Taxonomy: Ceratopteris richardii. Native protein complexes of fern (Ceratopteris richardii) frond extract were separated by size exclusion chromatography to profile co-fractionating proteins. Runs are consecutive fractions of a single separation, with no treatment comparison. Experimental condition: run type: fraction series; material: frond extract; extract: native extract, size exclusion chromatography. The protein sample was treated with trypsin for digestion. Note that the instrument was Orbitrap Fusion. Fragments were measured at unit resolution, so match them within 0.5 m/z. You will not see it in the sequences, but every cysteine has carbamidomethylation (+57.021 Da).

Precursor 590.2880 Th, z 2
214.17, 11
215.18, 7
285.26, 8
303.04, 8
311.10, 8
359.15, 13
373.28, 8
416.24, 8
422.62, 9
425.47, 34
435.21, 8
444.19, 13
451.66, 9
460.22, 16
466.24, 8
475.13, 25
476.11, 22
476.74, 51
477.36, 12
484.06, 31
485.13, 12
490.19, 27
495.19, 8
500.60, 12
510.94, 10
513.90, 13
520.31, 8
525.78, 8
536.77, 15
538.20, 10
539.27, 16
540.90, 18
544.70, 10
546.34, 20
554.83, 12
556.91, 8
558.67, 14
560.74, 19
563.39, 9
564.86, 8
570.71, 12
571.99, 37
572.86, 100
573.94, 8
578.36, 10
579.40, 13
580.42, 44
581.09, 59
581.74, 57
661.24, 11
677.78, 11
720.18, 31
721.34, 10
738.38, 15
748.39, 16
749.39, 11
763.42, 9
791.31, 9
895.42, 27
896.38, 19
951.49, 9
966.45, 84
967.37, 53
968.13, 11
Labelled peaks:
546.34  y5
661.24  y6 +D
748.39  y7 +S
895.42  y8 +M(+15.99)
966.45  y9 +A
484.06  y9(2+)
214.17  b2 +NV
285.26  b3 +A
581.09  prec-18(2+)
896.38  y8 M+1
967.37  y9 M+1
Candidates: {"NVAM(+15.99)SDASLQK": 0.99}
Cleavages seen: 5 of 10
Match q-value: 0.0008
Residues whose order the peaks leave open: N1-V2, A7-K11